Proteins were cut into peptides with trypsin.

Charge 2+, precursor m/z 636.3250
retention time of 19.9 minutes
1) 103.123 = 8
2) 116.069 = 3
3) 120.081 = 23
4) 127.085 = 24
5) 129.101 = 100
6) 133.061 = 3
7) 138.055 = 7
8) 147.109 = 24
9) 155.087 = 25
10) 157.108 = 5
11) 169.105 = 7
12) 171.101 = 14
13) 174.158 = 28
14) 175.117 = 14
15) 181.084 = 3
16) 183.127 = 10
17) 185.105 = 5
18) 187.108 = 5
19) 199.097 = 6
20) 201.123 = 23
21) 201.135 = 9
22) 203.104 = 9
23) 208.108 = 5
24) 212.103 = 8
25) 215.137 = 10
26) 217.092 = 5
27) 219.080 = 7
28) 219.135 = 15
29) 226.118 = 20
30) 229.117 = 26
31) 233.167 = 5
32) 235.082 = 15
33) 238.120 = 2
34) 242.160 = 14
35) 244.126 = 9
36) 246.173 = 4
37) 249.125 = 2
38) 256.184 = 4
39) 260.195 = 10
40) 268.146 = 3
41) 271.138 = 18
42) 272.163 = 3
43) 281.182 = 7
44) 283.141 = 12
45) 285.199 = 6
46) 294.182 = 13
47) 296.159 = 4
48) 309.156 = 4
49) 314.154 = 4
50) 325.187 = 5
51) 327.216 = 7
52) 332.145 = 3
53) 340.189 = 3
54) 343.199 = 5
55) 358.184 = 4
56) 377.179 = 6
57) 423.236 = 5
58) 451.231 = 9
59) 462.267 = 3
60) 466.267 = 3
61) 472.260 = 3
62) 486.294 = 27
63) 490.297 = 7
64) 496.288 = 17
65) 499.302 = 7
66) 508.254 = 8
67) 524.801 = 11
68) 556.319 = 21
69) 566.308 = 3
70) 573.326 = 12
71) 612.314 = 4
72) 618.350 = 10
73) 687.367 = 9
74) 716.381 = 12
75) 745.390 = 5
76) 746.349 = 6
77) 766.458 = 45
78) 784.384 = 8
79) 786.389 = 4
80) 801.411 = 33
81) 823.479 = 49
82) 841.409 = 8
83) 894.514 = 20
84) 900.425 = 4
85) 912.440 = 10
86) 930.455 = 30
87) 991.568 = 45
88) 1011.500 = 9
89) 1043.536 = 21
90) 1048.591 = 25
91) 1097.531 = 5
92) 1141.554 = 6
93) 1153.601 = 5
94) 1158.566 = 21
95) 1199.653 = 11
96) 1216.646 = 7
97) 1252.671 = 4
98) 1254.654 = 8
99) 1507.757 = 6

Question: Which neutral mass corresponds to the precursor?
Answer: From (m/z − 1.00728) × 2 we get 1270.635 Da.

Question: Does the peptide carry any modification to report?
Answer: Nope.

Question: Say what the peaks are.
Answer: 129.101 is y1-H2O, 201.123 is a2, 229.117 is b2, 260.195 is y2, 486.294 is y4, 573.326 is y5, 687.367 is y6, 784.384 is y7-NH3, 801.411 is y7, 912.440 is y8-H2O, 930.455 is y8, 1043.536 is y9, 1158.566 is y10

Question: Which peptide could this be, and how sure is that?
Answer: IDLENNSPELK [confident, 99%]